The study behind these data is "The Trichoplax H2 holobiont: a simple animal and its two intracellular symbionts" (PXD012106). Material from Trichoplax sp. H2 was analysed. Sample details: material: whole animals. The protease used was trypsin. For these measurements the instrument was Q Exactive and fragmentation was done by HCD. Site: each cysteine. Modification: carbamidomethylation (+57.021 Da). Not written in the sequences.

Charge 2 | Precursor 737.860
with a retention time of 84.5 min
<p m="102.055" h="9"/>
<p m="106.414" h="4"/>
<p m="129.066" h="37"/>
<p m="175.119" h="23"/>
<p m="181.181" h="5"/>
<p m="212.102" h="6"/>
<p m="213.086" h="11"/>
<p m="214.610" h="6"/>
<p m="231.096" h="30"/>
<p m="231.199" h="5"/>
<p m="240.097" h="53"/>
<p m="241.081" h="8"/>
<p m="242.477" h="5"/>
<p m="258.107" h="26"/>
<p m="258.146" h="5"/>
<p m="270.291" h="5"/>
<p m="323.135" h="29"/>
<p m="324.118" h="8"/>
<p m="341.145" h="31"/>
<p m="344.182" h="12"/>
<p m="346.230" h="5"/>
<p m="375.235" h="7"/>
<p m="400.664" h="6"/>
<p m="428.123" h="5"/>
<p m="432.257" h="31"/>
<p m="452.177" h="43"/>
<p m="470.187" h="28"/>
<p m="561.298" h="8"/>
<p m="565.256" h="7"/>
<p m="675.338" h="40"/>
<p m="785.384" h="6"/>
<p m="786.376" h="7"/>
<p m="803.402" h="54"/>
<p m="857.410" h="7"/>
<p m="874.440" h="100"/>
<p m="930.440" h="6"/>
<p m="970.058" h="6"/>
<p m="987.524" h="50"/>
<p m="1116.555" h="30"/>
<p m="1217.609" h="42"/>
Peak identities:
175.119  y1 +R
375.235  y3 +SL
432.257  y4 +G
561.298  y5 +E
675.338  y6 +N
803.402  y7 +Q
874.440  y8 +A
987.524  y9 +L
1116.555  y10 +E
1217.609  y11 +T
258.107  b2 +EQ
785.384  y7-H2O
786.376  y7-NH3
857.410  y8-NH3
240.097  b2-H2O
241.081  b2-NH3
341.145  b3-H2O
470.187  b4-H2O
102.055  a1
213.086  internal TE-H2O
231.096  internal TE
258.146  internal GSL
344.182  internal TEL
Leading candidate: EQTELAQNEGSLR, almost certain
Modifications: none | Calculated monoisotopic mass: 1473.7059 Da | Explained intensity: 77% | Backbone bonds with an ion: 10 of 12 | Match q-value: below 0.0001 | Observed mass: 1473.705 Da | Order not fixed by the main ion series: E1-Q2, S11-L12